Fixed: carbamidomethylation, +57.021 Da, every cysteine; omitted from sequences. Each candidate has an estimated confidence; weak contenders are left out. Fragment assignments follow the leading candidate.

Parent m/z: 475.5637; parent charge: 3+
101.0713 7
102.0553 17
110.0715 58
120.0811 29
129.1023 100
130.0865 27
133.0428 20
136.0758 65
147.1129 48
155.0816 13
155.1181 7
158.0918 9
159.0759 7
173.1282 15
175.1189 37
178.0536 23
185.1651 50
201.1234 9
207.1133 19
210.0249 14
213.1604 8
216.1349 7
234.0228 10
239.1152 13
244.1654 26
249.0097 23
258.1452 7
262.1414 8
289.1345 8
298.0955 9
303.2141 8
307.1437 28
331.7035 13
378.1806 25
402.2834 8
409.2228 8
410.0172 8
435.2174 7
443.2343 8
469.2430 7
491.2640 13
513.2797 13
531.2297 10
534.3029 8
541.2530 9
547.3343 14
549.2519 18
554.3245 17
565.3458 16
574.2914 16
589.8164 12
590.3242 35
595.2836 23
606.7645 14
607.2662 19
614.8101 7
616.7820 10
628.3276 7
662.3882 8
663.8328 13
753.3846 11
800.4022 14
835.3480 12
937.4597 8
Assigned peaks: 147.1129 y(1); 307.1437 y(2); 378.1806 y(3); 491.2640 y(4); 628.3276 y(5); 800.4022 y(7); 937.4597 y(8); 469.2430 y(8)++; 549.2519 y(9)++; 606.7645 y(10)++; 213.1604 b(2); 129.1023 y(1)-H2O; 130.0865 y(1)-NH3; 289.1345 y(2)-H2O; 607.2662 b(5)-H2O; 185.1651 a(2); 110.0715 H immonium; 133.0428 C(cam) immonium
Top hit: VLDCHTAHIACK 99%
Formula: C59H97N19O18S2
Explained intensity: 41%
Backbone bonds with an ion: 9 of 11
Precursor neutral mass: 1423.669 Da
Peptide ends: one end was not made by the enzyme
Order not shown by the fragments: V1-L2, T6-A7

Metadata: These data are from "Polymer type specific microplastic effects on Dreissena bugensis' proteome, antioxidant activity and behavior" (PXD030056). Sample from Dreissena rostriformis bugensis. Digestion of the proteins employed trypsin. The peptides were measured on Q Exactive HF-X.